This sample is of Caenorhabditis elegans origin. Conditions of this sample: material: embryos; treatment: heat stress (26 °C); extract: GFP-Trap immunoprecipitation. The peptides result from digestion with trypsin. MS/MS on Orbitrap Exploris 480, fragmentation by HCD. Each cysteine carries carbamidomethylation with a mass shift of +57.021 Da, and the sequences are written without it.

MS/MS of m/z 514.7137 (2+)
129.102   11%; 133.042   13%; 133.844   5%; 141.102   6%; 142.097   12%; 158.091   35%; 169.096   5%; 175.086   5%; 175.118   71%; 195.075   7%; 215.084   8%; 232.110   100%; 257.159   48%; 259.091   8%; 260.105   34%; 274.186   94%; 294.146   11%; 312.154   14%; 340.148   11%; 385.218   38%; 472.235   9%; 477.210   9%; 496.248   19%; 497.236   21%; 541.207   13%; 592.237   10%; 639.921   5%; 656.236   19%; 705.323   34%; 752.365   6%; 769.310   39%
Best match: CVIDSCM[+15.9949]K (prob. 0.99)
Elemental formula: C39H69N11O15S3
Mass error: -0.8 ppm
Explained intensity: 40%
Cleavages seen: 4 of 7
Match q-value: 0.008
Protein's organism: Caenorhabditis elegans
Order not shown by the fragments: C1-V2, S5-C6, M7-K8
Fragment assignments: 232.11 (a(2)); 769.31 (y(6)); 705.32 (y(6)-CH4SO); 260.11 (b(2)); 656.24 (y(5)); 541.21 (y(4)); 133.04 (a(1)); 294.15 (y(2)); 129.10 (y(1)-H2O); 592.24 (y(5)-CH4SO); 477.21 (y(4)-CH4SO)